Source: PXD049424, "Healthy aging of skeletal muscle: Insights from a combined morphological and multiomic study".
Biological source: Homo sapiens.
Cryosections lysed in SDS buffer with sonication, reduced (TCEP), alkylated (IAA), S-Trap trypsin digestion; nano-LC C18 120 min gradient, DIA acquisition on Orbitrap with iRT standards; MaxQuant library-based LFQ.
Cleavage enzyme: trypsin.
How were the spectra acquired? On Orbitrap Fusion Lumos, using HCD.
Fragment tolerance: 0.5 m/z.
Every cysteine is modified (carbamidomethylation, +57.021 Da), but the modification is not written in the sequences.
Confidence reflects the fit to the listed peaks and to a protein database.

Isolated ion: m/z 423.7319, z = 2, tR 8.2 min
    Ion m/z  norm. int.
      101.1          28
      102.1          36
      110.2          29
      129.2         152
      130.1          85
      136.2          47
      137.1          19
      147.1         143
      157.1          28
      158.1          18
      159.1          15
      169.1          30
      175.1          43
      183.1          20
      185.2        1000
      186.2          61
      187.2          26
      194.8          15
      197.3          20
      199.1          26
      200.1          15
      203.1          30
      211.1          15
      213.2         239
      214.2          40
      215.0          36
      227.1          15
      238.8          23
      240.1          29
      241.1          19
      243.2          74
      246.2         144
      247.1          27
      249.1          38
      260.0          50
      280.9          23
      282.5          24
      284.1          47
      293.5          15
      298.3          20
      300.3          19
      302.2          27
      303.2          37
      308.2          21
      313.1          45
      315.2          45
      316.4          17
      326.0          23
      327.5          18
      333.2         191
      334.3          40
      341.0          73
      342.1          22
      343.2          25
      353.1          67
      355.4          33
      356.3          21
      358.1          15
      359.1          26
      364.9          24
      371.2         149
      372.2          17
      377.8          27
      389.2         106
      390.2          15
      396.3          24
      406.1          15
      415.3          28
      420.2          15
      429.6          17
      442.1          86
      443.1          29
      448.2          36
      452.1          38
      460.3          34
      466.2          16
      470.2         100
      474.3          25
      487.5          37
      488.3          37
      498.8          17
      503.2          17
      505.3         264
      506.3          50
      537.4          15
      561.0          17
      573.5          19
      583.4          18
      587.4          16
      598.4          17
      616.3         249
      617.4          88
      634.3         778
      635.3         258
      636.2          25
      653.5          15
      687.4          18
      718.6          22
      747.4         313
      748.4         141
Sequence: VLEGDSVK (confidence 0.99)
Calculated monoisotopic mass: 845.4494 Da | Mass error: -0.2 ppm | Share of listed intensity explained: 60% | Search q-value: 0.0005 | Source protein: Myotilin (MYOT, Q9UBF9) | Species: Homo sapiens | Observed mass: 845.449 Da | Order not fixed by the main ion series: G4-D5
Interpreted peaks:
129.2,y1-H2O
147.1,y1
185.2,a2
213.2,b2
246.2,y2
315.2,y3-H2O
333.2,y3
505.3,y5
506.3,y5 iso1
616.3,y6-H2O
617.4,y6-H2O iso1
634.3,y6
635.3,y6 iso1
747.4,y7
748.4,y7 iso1